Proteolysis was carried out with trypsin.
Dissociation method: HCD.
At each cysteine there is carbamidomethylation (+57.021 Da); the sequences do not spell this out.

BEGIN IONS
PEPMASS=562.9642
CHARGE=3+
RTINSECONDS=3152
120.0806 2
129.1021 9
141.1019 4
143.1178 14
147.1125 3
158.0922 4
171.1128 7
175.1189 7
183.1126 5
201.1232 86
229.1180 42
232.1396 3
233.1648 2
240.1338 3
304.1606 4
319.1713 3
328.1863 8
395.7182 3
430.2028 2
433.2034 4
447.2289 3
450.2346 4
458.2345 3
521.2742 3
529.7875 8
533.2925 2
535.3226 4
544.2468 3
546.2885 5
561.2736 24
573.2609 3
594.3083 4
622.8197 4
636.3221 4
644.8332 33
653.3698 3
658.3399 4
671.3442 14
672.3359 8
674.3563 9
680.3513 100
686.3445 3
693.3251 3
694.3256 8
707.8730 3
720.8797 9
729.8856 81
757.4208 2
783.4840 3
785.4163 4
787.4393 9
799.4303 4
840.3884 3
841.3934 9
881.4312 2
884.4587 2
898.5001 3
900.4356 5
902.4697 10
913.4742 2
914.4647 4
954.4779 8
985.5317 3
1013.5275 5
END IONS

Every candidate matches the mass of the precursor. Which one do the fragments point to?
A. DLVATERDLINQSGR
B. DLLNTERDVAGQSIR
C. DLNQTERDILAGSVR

DLVATERDLINQSGR, labeled A.

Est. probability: 99%
Peak annotations:
mz,ion
143.1178,internal VA-CO
158.0922,y1-NH3+
171.1128,internal VA
175.1189,y1+
201.1232,a2+
229.1180,b2+
232.1396,y2+
319.1713,y3+
328.1863,b3+
430.2028,y4-NH3+
447.2289,y4+
458.2345,internal ATER
521.2742,y9-NH3++
529.7875,y9++
544.2468,y5-NH3+
561.2736,y5+
594.3083,y10++
636.3221,y11-NH3++
644.8332,y11++
671.3442,y12-H2O++
674.3563,y6+
680.3513,y12++
720.8797,y13-H2O++
729.8856,y13++
757.4208,a7+
785.4163,b7+
787.4393,y7+
884.4587,y8-H2O+
900.4356,b8+
902.4697,y8+
985.5317,a9+
1013.5275,b9+